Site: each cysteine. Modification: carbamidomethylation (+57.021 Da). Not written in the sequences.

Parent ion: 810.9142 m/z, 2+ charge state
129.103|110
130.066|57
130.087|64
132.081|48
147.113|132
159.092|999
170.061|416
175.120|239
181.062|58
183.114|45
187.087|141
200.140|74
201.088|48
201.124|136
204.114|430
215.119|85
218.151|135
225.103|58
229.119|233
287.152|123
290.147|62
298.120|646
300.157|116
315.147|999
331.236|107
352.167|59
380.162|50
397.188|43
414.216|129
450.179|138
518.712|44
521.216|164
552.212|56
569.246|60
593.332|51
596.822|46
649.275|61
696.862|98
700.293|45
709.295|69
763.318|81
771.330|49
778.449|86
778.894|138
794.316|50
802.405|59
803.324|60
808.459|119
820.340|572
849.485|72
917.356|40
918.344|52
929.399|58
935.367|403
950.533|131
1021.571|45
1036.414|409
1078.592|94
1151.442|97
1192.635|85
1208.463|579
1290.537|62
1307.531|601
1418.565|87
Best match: VEAENGATAGKFDLAK (very high, 99%)
Mods: none; Elemental formula: C70H113N19O25; Calculated mass: 1619.8155 Da; Explained intensity: 18%; Bonds covered: 12 of 15; Neutral mass: 1619.814 Da; Order not shown by the fragments: V1-E2, G10-K11, F12-D13
Identified fragments:
y1 147.113
y2 218.151
y3 331.236
y5 593.332
y7 778.449
y8 849.485
y9 950.533
y10 1021.571
y11 1078.592
y12 1192.635
y12^2+ 596.822
y14^2+ 696.862
b2 229.119
b3 300.157
y1-H2O 129.103
y1-NH3 130.087
y2-H2O 200.140
a2 201.124
p-NH3^2+ 802.405

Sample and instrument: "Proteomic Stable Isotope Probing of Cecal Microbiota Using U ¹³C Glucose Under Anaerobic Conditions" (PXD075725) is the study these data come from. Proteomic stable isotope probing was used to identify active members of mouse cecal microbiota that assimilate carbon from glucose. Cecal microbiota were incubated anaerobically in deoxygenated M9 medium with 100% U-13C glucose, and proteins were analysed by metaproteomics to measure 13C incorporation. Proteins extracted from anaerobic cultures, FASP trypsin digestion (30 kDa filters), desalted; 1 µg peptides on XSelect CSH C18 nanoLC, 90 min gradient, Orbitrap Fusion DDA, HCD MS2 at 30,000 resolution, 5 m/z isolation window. Conditions of this sample: organism: mouse cecal microbiota; treatment: 100% U-13C glucose labelling; medium: deoxygenated M9 medium with 0.3 g/L sodium thioglycolate; setting: anaerobic incubation. The peptides result from digestion with trypsin. Which instrument and fragmentation? Orbitrap Fusion Lumos and HCD.